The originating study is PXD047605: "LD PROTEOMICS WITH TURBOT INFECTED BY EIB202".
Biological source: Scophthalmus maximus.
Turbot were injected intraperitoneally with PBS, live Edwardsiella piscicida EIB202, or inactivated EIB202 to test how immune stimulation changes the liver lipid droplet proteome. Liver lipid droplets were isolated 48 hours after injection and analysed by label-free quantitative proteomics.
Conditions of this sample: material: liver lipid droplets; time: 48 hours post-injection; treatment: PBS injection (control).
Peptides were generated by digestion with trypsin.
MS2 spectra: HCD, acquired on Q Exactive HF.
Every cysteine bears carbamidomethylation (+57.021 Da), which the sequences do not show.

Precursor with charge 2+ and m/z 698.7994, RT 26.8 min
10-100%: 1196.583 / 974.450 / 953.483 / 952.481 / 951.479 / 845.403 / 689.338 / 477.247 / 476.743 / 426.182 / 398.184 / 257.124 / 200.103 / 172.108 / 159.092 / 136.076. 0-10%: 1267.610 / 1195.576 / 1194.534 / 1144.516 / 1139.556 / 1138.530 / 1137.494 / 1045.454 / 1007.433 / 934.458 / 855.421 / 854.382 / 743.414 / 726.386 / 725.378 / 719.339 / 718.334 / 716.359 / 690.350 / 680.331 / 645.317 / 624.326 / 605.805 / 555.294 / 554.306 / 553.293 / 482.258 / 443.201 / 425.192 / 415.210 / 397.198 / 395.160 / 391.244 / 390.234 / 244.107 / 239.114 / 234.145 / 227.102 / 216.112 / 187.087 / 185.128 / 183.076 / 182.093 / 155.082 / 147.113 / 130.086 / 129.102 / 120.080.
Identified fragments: {"F immonium": 120.080, "y1-H2O": 129.102, "y1-NH3": 130.086, "Y immonium": 136.076, "y1": 147.113, "y4": 482.258, "y5": 645.317, "y6": 716.359, "y7": 845.403, "y8": 974.450, "y9": 1137.494, "y10": 1194.534}
Proposed peptide: SN(deam)GYEEAYSTFK
Estimated probability: 90%
Explained intensity: 11% | Backbone bonds with an ion: 8 of 11 | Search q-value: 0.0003